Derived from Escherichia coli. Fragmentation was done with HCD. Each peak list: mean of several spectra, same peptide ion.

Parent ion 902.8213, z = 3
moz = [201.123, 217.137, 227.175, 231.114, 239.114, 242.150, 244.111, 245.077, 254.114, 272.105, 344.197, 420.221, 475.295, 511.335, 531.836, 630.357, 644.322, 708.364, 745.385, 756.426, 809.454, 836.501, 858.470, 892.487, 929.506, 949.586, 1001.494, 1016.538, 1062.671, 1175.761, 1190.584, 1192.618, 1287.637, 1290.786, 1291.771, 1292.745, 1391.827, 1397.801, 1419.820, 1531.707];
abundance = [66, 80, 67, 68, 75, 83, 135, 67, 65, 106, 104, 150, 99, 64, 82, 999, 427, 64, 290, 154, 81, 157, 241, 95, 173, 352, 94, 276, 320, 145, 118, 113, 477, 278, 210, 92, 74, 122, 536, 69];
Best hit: GIAIRPEVLLLDEPC(pam)SALDPISTGR
Posterior probability: 99%
Modifications: propionamide on C15
Matched intensity: 83%
Protein match: Phosphate import ATP-binding protein PstB (pstB, P0AAH0)
Residues: 167-191
Protein's organism: Escherichia coli
Marked peaks:
420.22 → y4
630.36 → y6
745.39 → y7
858.47 → y8
929.51 → y9
1016.54 → y10
1190.58 → y11
1287.64 → y12
644.32 → y12^2
1531.71 → y14
242.15 → b3
511.34 → b5
836.50 → b8
949.59 → b9
475.30 → b9^2
1062.67 → b10
531.84 → b10^2
1175.76 → b11
1290.79 → b12
1419.82 → b13
1391.83 → a13
201.12 → IS internal
227.18 → LL internal
244.11 → PC(pam)-CO internal
245.08 → DE internal
272.11 → PC(pam) internal
1291.77 → b12+i